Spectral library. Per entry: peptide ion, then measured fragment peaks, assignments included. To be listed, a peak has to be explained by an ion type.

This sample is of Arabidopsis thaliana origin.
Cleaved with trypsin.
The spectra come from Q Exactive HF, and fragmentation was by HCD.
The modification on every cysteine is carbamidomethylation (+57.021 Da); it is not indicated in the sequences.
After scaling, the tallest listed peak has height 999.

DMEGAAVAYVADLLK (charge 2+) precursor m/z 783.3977
[
[102.055, 48] imm E
[104.054, 48] imm M
[147.113, 101] y1
[187.071, 91] int EG
[200.103, 53] int GAA
[219.080, 957] a2
[247.075, 565] b2
[258.108, 133] int EGA
[260.197, 88] y2
[261.090, 122] int ME
[286.140, 62] int VAD
[299.171, 51] int GAAV
[300.156, 47] int ADL
[318.111, 82] int MEG
[329.146, 115] int EGAA
[334.177, 54] int VAY
[373.280, 154] y3
[376.117, 177] b3
[405.214, 65] int AVAY
[433.139, 205] b4
[449.202, 55] int YVAD
[476.183, 81] a5
[486.163, 66] b5-18
[488.307, 194] y4
[504.176, 297] b5
[557.202, 101] b6-18
[559.345, 295] y5
[575.214, 340] b6
[658.414, 215] y6
[674.279, 103] b7
[745.313, 50] b8
[821.477, 485] y7
[892.514, 999] y8
[991.583, 664] y9
[1062.621, 694] y10
[1133.663, 163] y11
[1190.679, 494] y12
[1319.719, 150] y13
]
Confidence: firm

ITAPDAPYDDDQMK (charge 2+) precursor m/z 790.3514
[
[129.102, 76] y1-18
[130.086, 34] y1-17
[136.076, 121] imm Y
[141.102, 76] int AP-28
[147.113, 85] y1
[169.098, 63] int AP
[173.092, 26] int TA
[185.092, 88] int PD-28
[187.144, 167] a2
[197.128, 825] b2-18
[213.087, 417] int PD
[215.140, 154] b2
[268.165, 404] b3-18
[278.154, 38] y2
[284.124, 744] int APD
[286.176, 21] b3
[355.159, 186] int APDA
[381.175, 19] int PDAP
[388.203, 21] y3-18
[406.213, 71] y3
[506.207, 78] y8^2
[521.241, 93] y4
[541.295, 37] a6
[541.727, 74] y9^2
[551.282, 101] b6-18
[569.297, 24] b6
[636.264, 107] y5
[647.767, 481] y11^2
[683.286, 159] y12^2
[751.299, 68] y6
[914.355, 97] y7
[1011.409, 999] y8
[1082.442, 287] y9
[1197.476, 208] y10
[1294.526, 500] y11
[1365.554, 103] y12
[1466.608, 27] y13
]
Confidence: firm

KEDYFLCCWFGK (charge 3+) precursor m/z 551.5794
[
[120.081, 999] imm F
[129.102, 296] y1-18
[130.087, 161] y1-17
[133.043, 443] imm C(cam)
[136.076, 950] imm Y
[147.113, 204] y1
[159.092, 205] imm W
[186.124, 48] y2-18
[204.134, 395] y2
[258.145, 124] b2
[321.069, 163] int CC
[347.118, 60] int CW
[351.203, 416] y3
[355.160, 60] b3-18
[373.173, 153] b3
[408.143, 37] int EDY
[426.167, 42] int DYF
[429.173, 44] y6^2
[494.187, 54] int CWF
[507.150, 152] int CCW
[518.227, 59] b4-18
[536.236, 265] b4
[537.286, 246] y4
[655.311, 133] a5
[680.285, 35] y5-17
[683.307, 605] b5
[697.311, 413] y5
[796.389, 177] b6
[857.345, 467] y6
[970.432, 84] y7
]
Confidence: firm

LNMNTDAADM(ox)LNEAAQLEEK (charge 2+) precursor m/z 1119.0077
[
[129.103, 116] y1-18
[147.113, 102] y1
[228.134, 999] b2
[246.091, 134] int NM
[258.145, 245] y2-18
[276.155, 470] y2
[359.174, 253] b3
[387.189, 465] y3-18
[405.198, 524] y3
[473.211, 341] b4
[518.280, 702] y4
[574.265, 125] b5
[628.330, 117] y5-18
[646.343, 508] y5
[689.292, 101] b6
[717.379, 742] y6
[743.310, 199] b7-17
[760.335, 111] b7
[788.409, 580] y7
[832.389, 323] y15^2
[917.444, 411] y8
[1031.504, 640] y9
[1144.586, 309] y10
[1291.616, 269] y11
[1406.655, 674] y12
[1477.671, 538] y13
[1548.716, 242] y14
[1663.748, 225] y15
[1764.785, 133] y16
]
Confidence: firm

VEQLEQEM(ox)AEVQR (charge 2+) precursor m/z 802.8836
[
[101.072, 338] imm Q
[102.056, 65] imm E
[175.119, 266] y1
[201.123, 342] a2
[214.155, 79] int QL-28
[225.124, 56] int LE-18
[229.119, 426] b2
[240.098, 55] int EQ-18
[242.150, 196] int QL
[243.133, 75] int LE
[258.108, 234] int EQ
[303.178, 433] y2
[353.182, 153] int EQL-18
[357.177, 999] b3
[371.191, 187] int EQL
[402.246, 425] y3
[470.261, 210] b4
[500.238, 136] int EQLE
[531.287, 214] y4
[581.288, 54] b5-18
[599.302, 206] b5
[602.327, 217] y5
[679.823, 307] y11-18^2
[685.364, 85] y6-64
[749.355, 277] y6
[878.406, 409] y7
[1006.467, 547] y8
[1071.509, 191] y9-64
[1135.506, 630] y9
[1248.585, 341] y10
[1376.642, 68] y11
]
Confidence: firm